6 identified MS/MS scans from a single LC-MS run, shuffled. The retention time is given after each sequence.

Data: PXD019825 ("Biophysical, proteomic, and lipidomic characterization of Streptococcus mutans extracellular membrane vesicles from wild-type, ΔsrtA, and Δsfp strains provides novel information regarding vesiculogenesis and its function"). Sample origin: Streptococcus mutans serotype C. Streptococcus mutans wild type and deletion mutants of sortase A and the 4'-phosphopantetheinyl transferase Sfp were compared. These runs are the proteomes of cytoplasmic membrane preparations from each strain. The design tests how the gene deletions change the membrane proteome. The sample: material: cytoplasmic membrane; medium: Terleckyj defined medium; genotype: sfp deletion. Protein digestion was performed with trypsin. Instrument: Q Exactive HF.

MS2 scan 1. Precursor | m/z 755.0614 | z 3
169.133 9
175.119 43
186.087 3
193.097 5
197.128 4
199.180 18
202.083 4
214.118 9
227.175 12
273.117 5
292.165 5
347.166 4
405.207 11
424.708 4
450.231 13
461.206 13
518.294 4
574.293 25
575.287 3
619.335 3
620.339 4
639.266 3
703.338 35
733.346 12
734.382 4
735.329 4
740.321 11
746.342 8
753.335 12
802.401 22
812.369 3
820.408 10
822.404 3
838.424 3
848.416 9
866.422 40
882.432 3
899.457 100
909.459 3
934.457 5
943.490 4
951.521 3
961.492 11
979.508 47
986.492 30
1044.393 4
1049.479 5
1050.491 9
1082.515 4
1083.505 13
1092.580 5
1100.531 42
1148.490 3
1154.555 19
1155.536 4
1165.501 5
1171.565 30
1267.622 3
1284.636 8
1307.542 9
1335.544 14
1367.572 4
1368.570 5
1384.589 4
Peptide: YKADSSTILIANSPVELNGDR (confidence 0.90)
Ions assigned: internal PV-CO 169.133 | y1 175.119 | internal AN 186.087 | internal PV 197.128 | internal NS 202.083 | y2-NH3 273.117 | b2 292.165 | y3 347.166 | b8-H2O²⁺ 424.708 | y8²⁺ 450.231 | y4 461.206 | y5 574.293 | y6 703.338 | b7-H2O 735.329 | b7 753.335 | y7 802.401 | a8 838.424 | b8-H2O 848.416 | b8 866.422 | y8-NH3 882.432 | y8 899.457 | b9-H2O 961.492 | b9 979.508 | y9 986.492 | y10-H2O 1082.515 | y10-NH3 1083.505 | b10 1092.580 | y10 1100.531 | y11 1171.565 | y12-NH3 1267.622 | y12 1284.636
Probably co-isolated: LIGTTAGYVGYDDNSNTLTER (3+), giving b2 227.175 | y3 405.207 | y4 518.294 | y5 619.335 | y7 820.408 | y8 934.457 | y9 1049.479 | y12 1384.589
tR = 69.6 min

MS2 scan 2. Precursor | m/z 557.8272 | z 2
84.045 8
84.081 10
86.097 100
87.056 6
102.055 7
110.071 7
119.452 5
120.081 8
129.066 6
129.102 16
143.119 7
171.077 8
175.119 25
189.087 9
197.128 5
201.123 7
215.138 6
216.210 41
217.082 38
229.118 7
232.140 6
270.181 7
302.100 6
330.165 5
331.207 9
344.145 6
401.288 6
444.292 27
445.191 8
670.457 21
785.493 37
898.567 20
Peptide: TDLDLLIVGR (confidence 0.99)
Ions assigned: imm. L/I 86.097 | y1 175.119 | a2 189.087 | internal DL-CO 201.123 | b2 217.082 | internal DL 229.118 | y2 232.140 | internal IVG 270.181 | b3 330.165 | y3 331.207 | internal DLD 344.145 | y4 444.292 | b4 445.191 | y6 670.457 | y7 785.493 | y8 898.567
tR = 87.3 min

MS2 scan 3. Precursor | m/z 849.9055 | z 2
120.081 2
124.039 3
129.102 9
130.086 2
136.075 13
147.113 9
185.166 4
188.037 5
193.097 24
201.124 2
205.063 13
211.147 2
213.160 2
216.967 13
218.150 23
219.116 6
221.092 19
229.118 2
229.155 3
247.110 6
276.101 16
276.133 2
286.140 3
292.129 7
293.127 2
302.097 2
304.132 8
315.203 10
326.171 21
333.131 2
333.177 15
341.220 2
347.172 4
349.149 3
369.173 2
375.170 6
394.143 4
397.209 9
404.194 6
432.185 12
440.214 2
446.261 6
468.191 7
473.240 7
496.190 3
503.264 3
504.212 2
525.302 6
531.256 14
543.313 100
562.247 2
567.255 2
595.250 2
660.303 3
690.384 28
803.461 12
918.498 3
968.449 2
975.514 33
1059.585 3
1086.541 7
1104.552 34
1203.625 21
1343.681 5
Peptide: GYAGM(ox)VEGDIFPLDAK (confidence 0.99)
Ions assigned: imm. F 120.081 | y1-H2O 129.102 | y1-NH3 130.086 | imm. Y 136.075 | y1 147.113 | a2 193.097 | y2-NH3 201.124 | internal GM(ox) 205.063 | y2 218.150 | internal M(ox)V-CO 219.116 | b2 221.092 | internal VE 229.118 | internal M(ox)V 247.110 | internal AGM(ox) 276.101 | internal VEG 286.140 | b3 292.129 | internal EGD 302.097 | internal GM(ox)V 304.132 | internal PLD 326.171 | y3 333.177 | b4 349.149 | internal AGM(ox)V 375.170 | internal PLDA 397.209 | b5-CH4SO 432.185 | y4 446.261 | a5 468.191 | internal DIFP 473.240 | b5 496.190 | y5-H2O 525.302 | b6-CH4SO 531.256 | y5 543.313 | a6 567.255 | b6 595.250 | b7-CH4SO 660.303 | y6 690.384 | y7 803.461 | y8 918.498 | y9 975.514 | y10-H2O 1086.541 | y10 1104.552 | y11 1203.625 | y13-CH4SO 1343.681
tR = 84.0 min

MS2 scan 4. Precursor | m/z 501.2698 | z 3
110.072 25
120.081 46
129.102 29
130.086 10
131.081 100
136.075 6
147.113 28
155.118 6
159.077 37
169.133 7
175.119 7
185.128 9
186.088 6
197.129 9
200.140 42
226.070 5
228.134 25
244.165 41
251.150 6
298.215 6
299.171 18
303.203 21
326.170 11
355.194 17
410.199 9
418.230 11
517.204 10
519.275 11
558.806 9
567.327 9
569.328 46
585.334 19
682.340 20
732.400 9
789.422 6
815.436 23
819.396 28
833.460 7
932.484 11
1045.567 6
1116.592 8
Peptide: SANIALIHYTDGVK (confidence 0.99)
Ions assigned: imm. H 110.072 | y1-H2O 129.102 | y1-NH3 130.086 | a2 131.081 | imm. Y 136.075 | y1 147.113 | b2 159.077 | internal IA 185.128 | internal AN 186.088 | internal NI-CO 200.140 | internal NI 228.134 | internal IH 251.150 | internal IAL 298.215 | internal ANI 299.171 | y3 303.203 | y7²⁺ 410.199 | y4 418.230 | internal HYTD 517.204 | y5 519.275 | y10²⁺ 558.806 | y6 682.340 | y7 819.396 | y8 932.484 | y9 1045.567 | y10 1116.592
tR = 53.2 min

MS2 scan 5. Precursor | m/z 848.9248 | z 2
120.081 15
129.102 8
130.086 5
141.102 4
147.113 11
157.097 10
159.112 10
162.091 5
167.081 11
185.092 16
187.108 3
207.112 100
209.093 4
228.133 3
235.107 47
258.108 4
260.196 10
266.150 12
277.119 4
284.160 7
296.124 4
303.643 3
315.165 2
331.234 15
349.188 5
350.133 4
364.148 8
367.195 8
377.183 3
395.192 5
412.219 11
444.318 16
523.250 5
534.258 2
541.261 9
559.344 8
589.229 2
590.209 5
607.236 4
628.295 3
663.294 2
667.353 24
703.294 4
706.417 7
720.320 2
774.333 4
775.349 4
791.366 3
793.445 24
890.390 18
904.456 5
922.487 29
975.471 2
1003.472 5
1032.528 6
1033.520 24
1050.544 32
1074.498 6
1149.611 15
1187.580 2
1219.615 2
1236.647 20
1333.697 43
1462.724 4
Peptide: SFEPSVQESFDIALK (confidence 0.99)
Ions assigned: imm. F 120.081 | y1-H2O 129.102 | y1-NH3 130.086 | y1 147.113 | internal PS-CO 157.097 | internal SV-CO 159.112 | internal PS-H2O 167.081 | internal PS 185.092 | internal SV 187.108 | a2 207.112 | internal VQ 228.133 | b2 235.107 | internal QE 258.108 | y2 260.196 | internal PSV-H2O 266.150 | internal FE 277.119 | internal PSV 284.160 | internal SVQ 315.165 | y3 331.234 | internal SFD 350.133 | b3 364.148 | internal PSVQ 412.219 | y4 444.318 | internal PSVQE 541.261 | y5 559.344 | internal PSVQES 628.295 | y12²⁺ 667.353 | y6 706.417 | y7 793.445 | y8 922.487 | y9-H2O 1032.528 | y9-NH3 1033.520 | y9 1050.544 | y10 1149.611 | y11-NH3 1219.615 | y11 1236.647 | y12 1333.697
tR = 91.4 min

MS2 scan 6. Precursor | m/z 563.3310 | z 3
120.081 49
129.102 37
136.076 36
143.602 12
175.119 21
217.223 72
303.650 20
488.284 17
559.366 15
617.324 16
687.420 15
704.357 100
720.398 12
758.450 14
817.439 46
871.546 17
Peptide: KFLVAQALLSELAER (confidence 0.99)
Ions assigned: imm. F 120.081 | y1 175.119 | y4 488.284 | b5 559.366 | y5 617.324 | b6 687.420 | y6 704.357 | b7 758.450 | y7 817.439 | b8 871.546
tR = 101.8 min